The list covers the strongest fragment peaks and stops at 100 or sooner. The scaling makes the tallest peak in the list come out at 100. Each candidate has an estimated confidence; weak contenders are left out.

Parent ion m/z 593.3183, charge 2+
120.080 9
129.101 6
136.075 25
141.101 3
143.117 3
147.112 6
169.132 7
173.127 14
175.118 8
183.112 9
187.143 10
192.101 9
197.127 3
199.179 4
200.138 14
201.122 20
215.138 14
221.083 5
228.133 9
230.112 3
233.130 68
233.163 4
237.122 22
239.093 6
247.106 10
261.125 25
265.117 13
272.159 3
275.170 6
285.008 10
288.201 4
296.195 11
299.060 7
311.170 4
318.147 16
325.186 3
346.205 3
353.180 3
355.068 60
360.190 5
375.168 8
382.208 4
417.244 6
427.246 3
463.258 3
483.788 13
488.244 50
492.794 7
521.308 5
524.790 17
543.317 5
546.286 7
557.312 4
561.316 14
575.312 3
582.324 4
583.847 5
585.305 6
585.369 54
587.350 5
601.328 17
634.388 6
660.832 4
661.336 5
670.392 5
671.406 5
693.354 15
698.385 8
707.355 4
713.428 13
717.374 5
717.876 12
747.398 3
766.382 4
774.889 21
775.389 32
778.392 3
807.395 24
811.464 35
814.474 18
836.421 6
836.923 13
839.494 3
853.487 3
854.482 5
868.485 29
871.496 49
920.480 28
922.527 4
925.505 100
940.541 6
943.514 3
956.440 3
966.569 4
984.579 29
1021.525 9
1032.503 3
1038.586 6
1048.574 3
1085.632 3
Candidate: M(ox)IGGPILPSER
Reliability: 99%
Theoretical neutral mass: 1184.6223 Da
Bond coverage: 7 of 10
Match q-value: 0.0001
Source protein: Alpha-aminoadipic semialdehyde dehydrogenase (ALDH7A1, P49419)
Measured neutral mass: 1184.622 Da
Ions assigned: y(1) (175.118) | b(2)-CH4SO (197.127) | int. IGG (228.133) | a(2) (233.130) | b(2) (261.125) | b(4)-CH4SO (311.170) | b(3) (318.147) | int. IGGP (325.186) | b(4) (375.168) | y(9)++ (463.258) | y(4) (488.244) | b(6)-CH4SO (521.308) | a(6) (557.312) | prec-CH4SO++ (561.316) | b(6) (585.305) | y(5) (601.328) | b(7)-CH4SO (634.388) | a(7) (670.392) | b(7) (698.385) | y(7) (811.464) | y(8) (868.485) | y(9) (925.505) | y(10) (1038.586)
Likely also present: YTLNFEAAQK (2+), giving y(1) (147.112) | b(2) (265.117) | y(2) (275.170) | y(3) (346.205) | y(4) (417.244) | y(5) (546.286) | y(6) (693.354) | y(7) (807.395) | y(8) (920.480) | y(9) (1021.525)

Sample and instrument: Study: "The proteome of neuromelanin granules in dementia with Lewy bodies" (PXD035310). The sample material stems from Homo sapiens. Proteins were subjected to digestion with trypsin. MS2 spectra: HCD, acquired on Orbitrap Fusion Lumos.